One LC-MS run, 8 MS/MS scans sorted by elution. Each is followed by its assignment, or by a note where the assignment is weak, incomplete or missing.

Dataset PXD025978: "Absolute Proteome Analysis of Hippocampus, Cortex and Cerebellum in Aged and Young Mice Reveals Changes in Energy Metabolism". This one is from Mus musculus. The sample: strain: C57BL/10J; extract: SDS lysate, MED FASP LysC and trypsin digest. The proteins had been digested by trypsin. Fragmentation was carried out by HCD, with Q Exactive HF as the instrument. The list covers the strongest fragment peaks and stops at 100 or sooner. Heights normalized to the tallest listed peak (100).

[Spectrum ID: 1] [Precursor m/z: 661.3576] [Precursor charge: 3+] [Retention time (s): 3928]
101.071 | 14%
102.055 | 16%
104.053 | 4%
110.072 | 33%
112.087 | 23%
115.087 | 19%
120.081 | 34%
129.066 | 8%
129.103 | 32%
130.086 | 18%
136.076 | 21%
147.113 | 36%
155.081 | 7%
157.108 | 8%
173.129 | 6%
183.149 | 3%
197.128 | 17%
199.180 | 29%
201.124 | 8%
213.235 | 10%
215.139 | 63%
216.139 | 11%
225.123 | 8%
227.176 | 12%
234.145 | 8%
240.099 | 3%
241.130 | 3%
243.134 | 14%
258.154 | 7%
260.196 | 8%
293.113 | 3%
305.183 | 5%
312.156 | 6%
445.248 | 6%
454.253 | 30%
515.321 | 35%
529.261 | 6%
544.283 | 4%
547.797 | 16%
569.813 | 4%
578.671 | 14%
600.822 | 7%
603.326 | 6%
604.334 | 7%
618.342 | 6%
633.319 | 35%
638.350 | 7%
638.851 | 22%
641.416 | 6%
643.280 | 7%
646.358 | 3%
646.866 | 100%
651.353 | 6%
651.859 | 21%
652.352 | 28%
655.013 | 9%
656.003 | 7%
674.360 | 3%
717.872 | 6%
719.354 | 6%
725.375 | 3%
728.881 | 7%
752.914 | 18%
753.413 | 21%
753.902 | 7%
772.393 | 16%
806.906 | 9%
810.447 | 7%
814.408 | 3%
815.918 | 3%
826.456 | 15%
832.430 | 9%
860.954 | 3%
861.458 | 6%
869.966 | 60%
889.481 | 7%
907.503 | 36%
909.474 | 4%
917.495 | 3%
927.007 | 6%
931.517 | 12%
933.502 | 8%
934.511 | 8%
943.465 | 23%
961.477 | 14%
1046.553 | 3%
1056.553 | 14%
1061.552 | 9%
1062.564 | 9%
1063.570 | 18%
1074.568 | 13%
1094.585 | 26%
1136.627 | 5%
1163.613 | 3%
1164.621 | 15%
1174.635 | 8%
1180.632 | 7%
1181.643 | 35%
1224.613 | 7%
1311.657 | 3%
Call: ELSFGARAELPGTHPLASK with an M+1 precursor, 99%
PTMs: none
Theoretical neutral mass: 1980.0429 Da
Share of listed intensity explained: 49%
Source protein: Uridine 5'-monophosphate synthase (Umps, P13439)
Organism: Mus musculus
Residues the ladder does not order: E1-L2, G5-A8, G12-H14, P15-L16
Peak identities: 147.113 = y1, 234.145 = y2, 305.183 = y3, 515.321 = y5, 810.447 = y8, 907.503 = y9, 454.253 = y9^2, 752.914 = y15^2, 826.456 = y16^2, 869.966 = y17^2, 243.134 = b2, 832.430 = b8, 961.477 = b9, 1074.568 = b10, 129.103 = y1-18, 130.086 = y1-17, 201.124 = y4-17^2, 889.481 = y9-18, 445.248 = y9-18^2, 860.954 = y17-18^2, 861.458 = y17-17^2, 917.495 = y18-18^2, 225.123 = b2-18, 312.156 = b3-18, 943.465 = b9-18, 1056.553 = b10-18, 1311.657 = b13-18, 102.055 = a1, 215.139 = a2, 655.013 = p-18^3, 101.071 = int(GA-28), 129.066 = int(GA), 155.081 = int(PG), 603.326 = int(PGTHPL), 110.072 = immonium H, 112.087 = immonium R-17, 120.081 = immonium F, 604.334 = int(PGTHPL) isotope, 753.413 = y15^2 isotope

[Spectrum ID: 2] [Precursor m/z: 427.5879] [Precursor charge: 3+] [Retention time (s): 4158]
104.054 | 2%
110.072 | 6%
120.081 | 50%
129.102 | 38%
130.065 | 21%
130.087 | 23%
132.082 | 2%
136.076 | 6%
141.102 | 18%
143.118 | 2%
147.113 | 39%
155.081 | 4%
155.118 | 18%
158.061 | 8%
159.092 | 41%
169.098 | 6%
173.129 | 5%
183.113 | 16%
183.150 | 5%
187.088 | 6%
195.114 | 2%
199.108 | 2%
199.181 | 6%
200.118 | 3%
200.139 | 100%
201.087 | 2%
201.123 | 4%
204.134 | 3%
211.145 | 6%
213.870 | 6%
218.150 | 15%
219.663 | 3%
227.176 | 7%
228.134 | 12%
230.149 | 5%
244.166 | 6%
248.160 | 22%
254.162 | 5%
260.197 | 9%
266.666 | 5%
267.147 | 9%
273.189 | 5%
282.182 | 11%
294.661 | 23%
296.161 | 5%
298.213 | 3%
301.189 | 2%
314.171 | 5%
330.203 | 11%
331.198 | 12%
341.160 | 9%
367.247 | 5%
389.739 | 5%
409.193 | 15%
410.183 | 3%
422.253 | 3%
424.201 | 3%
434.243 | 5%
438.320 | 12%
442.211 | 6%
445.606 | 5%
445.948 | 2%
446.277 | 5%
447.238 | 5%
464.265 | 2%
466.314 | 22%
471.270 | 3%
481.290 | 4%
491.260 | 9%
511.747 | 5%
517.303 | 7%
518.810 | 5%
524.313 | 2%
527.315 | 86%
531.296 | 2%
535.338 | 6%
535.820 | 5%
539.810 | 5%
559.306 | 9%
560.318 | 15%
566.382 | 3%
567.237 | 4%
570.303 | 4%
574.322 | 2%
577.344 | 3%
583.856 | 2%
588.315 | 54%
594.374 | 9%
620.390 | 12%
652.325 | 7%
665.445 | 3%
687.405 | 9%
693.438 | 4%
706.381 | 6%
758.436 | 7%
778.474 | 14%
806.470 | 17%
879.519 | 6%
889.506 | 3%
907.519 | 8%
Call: NIPRLVPGWTK, 99%
PTMs: none
Theoretical neutral mass: 1279.7401 Da
Share of listed intensity explained: 54%
Source protein: Isocitrate dehydrogenase [NADP], mitochondrial (Idh2, P54071)
Organism: Mus musculus
Residues the ladder does not order: P3-R4
Peak identities: 147.113 = y1, 248.160 = y2, 434.243 = y3, 491.260 = y4, 588.315 = y5, 294.661 = y5^2, 527.315 = y9^2, 583.856 = y10^2, 228.134 = b2, 481.290 = b4, 594.374 = b5, 693.438 = b6, 517.303 = b9^2, 129.102 = y1-18, 130.087 = y1-17, 230.149 = y2-18, 570.303 = y5-18, 464.265 = b4-17, 577.344 = b5-17, 559.306 = b10-17^2, 200.139 = a2, 665.445 = a6, 155.081 = int(PG), 183.150 = int(IP-28), 211.145 = int(IP), 254.162 = int(PR), 341.160 = int(PGW), 367.247 = int(IPR), 442.211 = int(PGWT), 466.314 = int(PRLV), 620.390 = int(PRLVPG), 159.092 = immonium W

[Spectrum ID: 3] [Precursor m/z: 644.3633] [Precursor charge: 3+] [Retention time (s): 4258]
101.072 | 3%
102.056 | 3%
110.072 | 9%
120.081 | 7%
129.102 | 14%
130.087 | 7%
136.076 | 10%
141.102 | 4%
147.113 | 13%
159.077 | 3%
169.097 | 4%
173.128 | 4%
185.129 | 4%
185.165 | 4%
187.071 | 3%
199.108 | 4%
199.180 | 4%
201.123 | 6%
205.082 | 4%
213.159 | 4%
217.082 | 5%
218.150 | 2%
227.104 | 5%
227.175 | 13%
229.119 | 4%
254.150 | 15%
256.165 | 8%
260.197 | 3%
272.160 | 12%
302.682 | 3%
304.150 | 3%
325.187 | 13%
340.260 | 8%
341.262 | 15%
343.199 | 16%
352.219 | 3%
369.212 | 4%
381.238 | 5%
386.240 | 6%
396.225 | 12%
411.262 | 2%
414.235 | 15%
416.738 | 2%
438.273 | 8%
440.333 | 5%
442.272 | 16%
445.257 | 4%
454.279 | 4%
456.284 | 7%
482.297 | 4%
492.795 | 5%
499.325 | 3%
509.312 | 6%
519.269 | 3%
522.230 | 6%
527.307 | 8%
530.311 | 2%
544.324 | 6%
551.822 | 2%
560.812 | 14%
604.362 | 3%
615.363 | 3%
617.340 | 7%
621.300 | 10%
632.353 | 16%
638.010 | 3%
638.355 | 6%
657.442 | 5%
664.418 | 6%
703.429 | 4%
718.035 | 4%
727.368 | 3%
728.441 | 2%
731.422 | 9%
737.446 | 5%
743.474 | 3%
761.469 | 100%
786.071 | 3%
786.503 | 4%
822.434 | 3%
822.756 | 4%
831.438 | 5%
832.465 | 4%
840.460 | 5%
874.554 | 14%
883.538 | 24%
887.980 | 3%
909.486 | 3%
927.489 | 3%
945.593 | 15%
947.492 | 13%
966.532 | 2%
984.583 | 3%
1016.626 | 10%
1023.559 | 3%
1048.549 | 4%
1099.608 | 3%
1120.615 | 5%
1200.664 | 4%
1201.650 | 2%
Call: GR[Methyl]GFSIVTDTPELQRLK, 85%
PTMs: methylation on R2
Theoretical neutral mass: 1930.0636 Da
Share of listed intensity explained: 24%
Source protein: LIM zinc-binding domain-containing Nebulette (Nebl, Q9DC07)
Organism: Mus musculus
Residues the ladder does not order: G1-S5, P11-E12, L13-R15
Peak identities: 147.113 = y1, 260.197 = y2, 657.442 = y5, 883.538 = y7, 442.272 = y7^2, 984.583 = y8, 492.795 = y8^2, 1099.608 = y9, 1200.664 = y10, 519.269 = b5, 632.353 = b6, 731.422 = b7, 832.465 = b8, 416.738 = b8^2, 947.492 = b9, 1048.549 = b10, 129.102 = y1-18, 130.087 = y1-17, 703.429 = a7, 638.355 = p-18^3, 101.072 = immonium Q, 102.056 = immonium E, 120.081 = immonium F

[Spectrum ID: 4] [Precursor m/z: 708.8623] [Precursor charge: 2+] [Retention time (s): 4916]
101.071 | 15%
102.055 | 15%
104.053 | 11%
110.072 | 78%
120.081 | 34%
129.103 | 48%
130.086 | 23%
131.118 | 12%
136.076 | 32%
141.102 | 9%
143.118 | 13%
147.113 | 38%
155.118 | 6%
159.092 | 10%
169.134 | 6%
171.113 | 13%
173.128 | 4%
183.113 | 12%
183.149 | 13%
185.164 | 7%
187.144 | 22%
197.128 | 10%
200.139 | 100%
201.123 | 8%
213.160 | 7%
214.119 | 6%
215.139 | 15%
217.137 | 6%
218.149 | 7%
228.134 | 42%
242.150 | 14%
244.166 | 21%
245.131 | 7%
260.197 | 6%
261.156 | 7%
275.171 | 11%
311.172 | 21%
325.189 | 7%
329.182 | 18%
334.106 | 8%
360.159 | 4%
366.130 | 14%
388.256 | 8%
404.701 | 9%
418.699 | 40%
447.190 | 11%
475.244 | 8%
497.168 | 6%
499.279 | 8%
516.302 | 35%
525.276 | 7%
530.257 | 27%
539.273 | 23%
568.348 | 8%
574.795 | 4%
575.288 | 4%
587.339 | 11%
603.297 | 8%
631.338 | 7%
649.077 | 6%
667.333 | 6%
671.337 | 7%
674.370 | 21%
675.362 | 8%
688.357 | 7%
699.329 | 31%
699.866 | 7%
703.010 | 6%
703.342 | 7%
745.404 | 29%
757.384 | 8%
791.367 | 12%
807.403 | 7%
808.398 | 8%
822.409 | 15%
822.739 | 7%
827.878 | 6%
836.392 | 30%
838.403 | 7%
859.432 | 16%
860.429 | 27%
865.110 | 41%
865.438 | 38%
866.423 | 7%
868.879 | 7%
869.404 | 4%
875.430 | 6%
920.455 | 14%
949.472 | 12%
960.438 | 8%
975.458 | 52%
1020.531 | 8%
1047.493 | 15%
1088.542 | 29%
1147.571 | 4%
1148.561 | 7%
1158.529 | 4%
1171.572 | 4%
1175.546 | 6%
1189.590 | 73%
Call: NITLDDASAPRLM, 99%
PTMs: none
Theoretical neutral mass: 1415.7079 Da
Share of listed intensity explained: 30%
Source protein: Cold shock domain-containing protein E1 (Csde1, Q91W50)
Organism: Mus musculus
Residues the ladder does not order: N1-I2, P10-M13
Peak identities: 516.302 = y4, 587.339 = y5, 674.370 = y6, 745.404 = y7, 860.429 = y8, 975.458 = y9, 1088.542 = y10, 1189.590 = y11, 228.134 = b2, 329.182 = b3, 245.131 = y2-18, 1171.572 = y11-18, 311.172 = b3-18, 200.139 = a2, 104.053 = immonium M

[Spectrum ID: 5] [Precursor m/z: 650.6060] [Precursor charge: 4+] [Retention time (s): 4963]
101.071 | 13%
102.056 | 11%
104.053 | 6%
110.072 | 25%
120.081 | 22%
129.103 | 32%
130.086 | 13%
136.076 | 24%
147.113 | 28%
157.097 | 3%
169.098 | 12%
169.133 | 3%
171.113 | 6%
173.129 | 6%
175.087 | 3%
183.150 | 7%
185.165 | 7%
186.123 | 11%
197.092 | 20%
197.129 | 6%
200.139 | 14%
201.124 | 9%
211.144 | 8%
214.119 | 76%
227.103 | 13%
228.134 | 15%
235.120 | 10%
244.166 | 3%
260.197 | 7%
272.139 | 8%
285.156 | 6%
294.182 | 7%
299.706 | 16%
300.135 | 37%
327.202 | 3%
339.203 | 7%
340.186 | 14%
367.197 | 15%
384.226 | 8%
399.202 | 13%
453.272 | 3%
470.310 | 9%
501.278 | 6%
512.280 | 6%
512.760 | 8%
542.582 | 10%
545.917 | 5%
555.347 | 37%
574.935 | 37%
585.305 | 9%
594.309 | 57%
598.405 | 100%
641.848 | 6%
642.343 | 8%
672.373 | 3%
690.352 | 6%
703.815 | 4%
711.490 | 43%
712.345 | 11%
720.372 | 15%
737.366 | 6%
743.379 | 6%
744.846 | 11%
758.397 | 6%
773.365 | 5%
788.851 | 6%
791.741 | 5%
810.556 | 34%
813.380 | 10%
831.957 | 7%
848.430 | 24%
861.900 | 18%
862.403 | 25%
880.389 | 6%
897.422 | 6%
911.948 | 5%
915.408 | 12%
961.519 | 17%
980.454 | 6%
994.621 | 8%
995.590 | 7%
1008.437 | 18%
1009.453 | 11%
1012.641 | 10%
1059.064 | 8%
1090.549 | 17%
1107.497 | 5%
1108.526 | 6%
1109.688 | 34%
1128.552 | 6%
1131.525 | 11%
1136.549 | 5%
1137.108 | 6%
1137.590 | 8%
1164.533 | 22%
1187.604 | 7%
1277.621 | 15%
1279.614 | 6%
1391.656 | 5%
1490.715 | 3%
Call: VNLGVGAYRTDESQPW[Oxidation]VLPVVRK, 40%
Peak identities: 147.113 = y1, 598.405 = y5, 299.706 = y5^2, 200.139 = y5^3, 711.490 = y6, 810.556 = y7, 1012.641 = y8, 1109.688 = y9, 555.347 = y9^2, 1059.064 = y18^2, 1137.108 = y20^2, 214.119 = b2, 327.202 = b3, 384.226 = b4, 1490.715 = b14, 129.103 = y1-18, 130.086 = y1-17, 197.092 = b2-17, 367.197 = b4-17, 186.123 = a2, 228.134 = int(VGA), 285.156 = int(NLG), 399.202 = int(PW[Oxidation]V), 101.071 = immonium Q, 102.056 = immonium E, 136.076 = immonium Y

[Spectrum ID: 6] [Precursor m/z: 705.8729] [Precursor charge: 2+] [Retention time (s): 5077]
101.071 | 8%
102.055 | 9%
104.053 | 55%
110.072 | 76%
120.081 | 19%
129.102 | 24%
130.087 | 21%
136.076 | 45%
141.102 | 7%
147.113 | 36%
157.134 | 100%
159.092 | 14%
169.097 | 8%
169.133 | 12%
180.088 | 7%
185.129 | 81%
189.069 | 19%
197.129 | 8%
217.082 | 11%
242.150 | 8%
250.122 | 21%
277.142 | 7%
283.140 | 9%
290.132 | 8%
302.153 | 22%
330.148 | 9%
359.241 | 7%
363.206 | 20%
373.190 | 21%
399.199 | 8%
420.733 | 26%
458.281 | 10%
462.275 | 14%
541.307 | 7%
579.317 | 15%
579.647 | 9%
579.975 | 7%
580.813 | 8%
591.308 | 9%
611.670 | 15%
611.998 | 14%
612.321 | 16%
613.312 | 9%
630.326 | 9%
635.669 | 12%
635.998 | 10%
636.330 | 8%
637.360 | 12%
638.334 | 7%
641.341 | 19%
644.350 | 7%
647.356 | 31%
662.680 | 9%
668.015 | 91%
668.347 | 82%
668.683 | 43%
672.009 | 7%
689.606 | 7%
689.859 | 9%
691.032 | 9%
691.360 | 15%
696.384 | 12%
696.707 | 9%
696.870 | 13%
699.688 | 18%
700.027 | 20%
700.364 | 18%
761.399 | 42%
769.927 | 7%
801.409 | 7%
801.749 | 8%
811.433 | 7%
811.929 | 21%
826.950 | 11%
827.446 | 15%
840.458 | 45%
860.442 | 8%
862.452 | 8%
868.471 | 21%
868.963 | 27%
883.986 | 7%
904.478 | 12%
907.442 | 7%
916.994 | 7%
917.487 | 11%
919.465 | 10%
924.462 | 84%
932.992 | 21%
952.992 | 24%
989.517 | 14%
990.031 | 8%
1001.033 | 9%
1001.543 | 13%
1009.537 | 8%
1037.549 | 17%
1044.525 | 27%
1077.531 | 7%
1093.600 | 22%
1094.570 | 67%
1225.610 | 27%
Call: ALMGLYNGQVLCK with an M+1 precursor, 99%
PTMs: none
Theoretical neutral mass: 1408.7207 Da
Share of listed intensity explained: 39%
Source protein: Trifunctional enzyme subunit alpha, mitochondrial (Hadha, Q8BMS1)
Organism: Mus musculus
Residues the ladder does not order: A1-L2, G8-Q9
Peak identities: 147.113 = y1, 250.122 = y2, 363.206 = y3, 462.275 = y4, 647.356 = y6, 761.399 = y7, 924.462 = y8, 1037.549 = y9, 1094.570 = y10, 1225.610 = y11, 613.312 = y11^2, 185.129 = b2, 373.190 = b4, 129.102 = y1-18, 130.087 = y1-17, 630.326 = y6-17, 907.442 = y8-17, 1077.531 = y10-17, 157.134 = a2, 302.153 = int(LMG), 399.199 = int(NGQV), 101.071 = immonium Q, 104.053 = immonium M, 136.076 = immonium Y

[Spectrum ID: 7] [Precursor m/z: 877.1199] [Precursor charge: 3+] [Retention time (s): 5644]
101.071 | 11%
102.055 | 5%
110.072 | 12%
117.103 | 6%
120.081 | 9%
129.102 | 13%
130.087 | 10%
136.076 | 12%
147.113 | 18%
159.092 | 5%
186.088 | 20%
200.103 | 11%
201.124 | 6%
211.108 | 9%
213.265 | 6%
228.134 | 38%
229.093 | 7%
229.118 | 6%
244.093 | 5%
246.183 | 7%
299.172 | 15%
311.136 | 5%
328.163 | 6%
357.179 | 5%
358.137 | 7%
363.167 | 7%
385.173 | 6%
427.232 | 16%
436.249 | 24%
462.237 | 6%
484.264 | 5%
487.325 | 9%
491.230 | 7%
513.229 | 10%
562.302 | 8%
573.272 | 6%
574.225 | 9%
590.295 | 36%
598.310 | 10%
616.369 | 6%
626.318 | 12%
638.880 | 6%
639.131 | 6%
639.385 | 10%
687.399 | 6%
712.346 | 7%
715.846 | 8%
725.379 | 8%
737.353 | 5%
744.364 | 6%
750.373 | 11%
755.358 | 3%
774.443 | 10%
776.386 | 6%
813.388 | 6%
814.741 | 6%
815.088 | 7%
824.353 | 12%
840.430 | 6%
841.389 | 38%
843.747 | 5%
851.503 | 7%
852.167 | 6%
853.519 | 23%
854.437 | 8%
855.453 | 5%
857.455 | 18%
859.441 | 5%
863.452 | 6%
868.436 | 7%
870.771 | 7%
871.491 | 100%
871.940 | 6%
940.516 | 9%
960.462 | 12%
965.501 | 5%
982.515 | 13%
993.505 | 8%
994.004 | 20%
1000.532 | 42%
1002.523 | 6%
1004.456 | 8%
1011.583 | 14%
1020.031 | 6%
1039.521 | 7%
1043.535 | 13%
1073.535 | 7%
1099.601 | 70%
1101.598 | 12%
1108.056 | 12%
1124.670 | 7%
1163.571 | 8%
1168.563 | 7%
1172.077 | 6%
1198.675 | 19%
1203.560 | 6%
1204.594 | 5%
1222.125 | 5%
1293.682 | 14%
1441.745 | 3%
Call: VQAQYPGICINNEVVEPSAEQIVK with an M+1 precursor, 99%
PTMs: none
Theoretical neutral mass: 2627.3265 Da
Share of listed intensity explained: 57%
Source protein: Histamine N-methyltransferase (Hnmt, Q91VF2)
Organism: Mus musculus
Residues the ladder does not order: V1-Q2, P6-G7, N12-E13, Q21-I22
Peak identities: 147.113 = y1, 246.183 = y2, 487.325 = y4, 616.369 = y5, 687.399 = y6, 774.443 = y7, 871.491 = y8, 436.249 = y8^2, 1000.532 = y9, 1099.601 = y10, 1198.675 = y11, 1441.745 = y13, 1020.031 = y19^2, 228.134 = b2, 299.172 = b3, 427.232 = b4, 590.295 = b5, 744.364 = b7, 857.455 = b8, 960.462 = b9, 1073.535 = b10, 129.102 = y1-18, 130.087 = y1-17, 982.515 = y9-18, 211.108 = b2-17, 573.272 = b5-17, 840.430 = b8-17, 562.302 = a5, 870.771 = p-18^3, 200.103 = int(QA), 201.124 = int(EV-28), 229.093 = int(NN), 229.118 = int(EV), 244.093 = int(NE), 328.163 = int(QAQ), 358.137 = int(NNE), 363.167 = int(AQY), 385.173 = int(EPSA), 513.229 = int(PSAEQ), 626.318 = int(PSAEQI), 101.071 = immonium Q, 102.055 = immonium E, 136.076 = immonium Y

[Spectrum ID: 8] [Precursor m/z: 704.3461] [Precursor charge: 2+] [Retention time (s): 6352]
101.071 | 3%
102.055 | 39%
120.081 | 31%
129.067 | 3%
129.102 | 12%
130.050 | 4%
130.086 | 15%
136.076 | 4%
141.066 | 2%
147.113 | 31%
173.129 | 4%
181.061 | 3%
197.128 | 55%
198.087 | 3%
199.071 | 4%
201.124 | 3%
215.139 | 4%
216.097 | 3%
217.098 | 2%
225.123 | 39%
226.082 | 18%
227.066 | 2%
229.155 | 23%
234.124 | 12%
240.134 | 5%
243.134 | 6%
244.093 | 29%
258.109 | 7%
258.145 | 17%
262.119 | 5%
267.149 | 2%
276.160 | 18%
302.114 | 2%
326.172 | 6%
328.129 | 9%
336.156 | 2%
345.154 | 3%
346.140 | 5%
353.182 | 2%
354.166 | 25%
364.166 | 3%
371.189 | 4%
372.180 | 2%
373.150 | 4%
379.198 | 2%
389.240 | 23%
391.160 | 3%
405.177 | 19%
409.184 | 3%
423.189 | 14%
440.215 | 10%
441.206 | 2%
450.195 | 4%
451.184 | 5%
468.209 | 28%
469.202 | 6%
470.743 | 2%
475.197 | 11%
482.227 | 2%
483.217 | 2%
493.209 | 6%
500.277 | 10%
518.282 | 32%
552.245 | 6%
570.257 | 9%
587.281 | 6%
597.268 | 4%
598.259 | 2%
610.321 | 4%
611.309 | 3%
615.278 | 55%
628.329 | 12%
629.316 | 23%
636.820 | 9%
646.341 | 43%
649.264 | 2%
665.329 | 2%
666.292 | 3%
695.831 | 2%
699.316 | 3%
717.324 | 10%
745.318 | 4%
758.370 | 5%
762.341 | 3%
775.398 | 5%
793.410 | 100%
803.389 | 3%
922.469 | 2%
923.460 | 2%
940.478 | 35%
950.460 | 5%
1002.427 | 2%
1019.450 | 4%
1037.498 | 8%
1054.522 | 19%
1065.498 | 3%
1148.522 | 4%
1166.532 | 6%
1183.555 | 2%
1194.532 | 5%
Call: ELE[Dehydrated]NFFQELEK, 65% or E[Dehydrated]LENFFQELEK, 25%
The peaks do not settle the modification site.
Source protein: Calretinin (Calb2, Q08331)
Organism: Mus musculus
Peak identities under the best match: 147.113 = y1, 389.240 = y3, 518.282 = y4, 646.341 = y5, 793.410 = y6, 940.478 = y7, 470.743 = y7^2, 1054.522 = y8, 243.134 = b2, 354.166 = b3, 468.209 = b4, 615.278 = b5, 762.341 = b6, 1019.450 = b8, 129.102 = y1-18, 130.086 = y1-17, 258.145 = y2-18, 500.277 = y4-18, 628.329 = y5-18, 629.316 = y5-17, 775.398 = y6-18, 922.469 = y7-18, 923.460 = y7-17, 1037.498 = y8-17, 1148.522 = y9-17, 225.123 = b2-18, 336.156 = b3-18, 450.195 = b4-18, 451.184 = b4-17, 597.268 = b5-18, 745.318 = b6-17, 1002.427 = b8-17, 102.055 = a1, 215.139 = a2, 326.172 = a3, 440.215 = a4, 587.281 = a5, 695.831 = p-17^2, 198.087 = int(E[Dehydrated]N-28), 226.082 = int(E[Dehydrated]N), 234.124 = int(NF-28), 258.109 = int(QE), 262.119 = int(NF), 372.180 = int(ELE), 373.150 = int(E[Dehydrated]NF), 405.177 = int(FQE), 552.245 = int(FFQE), 101.071 = immonium Q, 120.081 = immonium F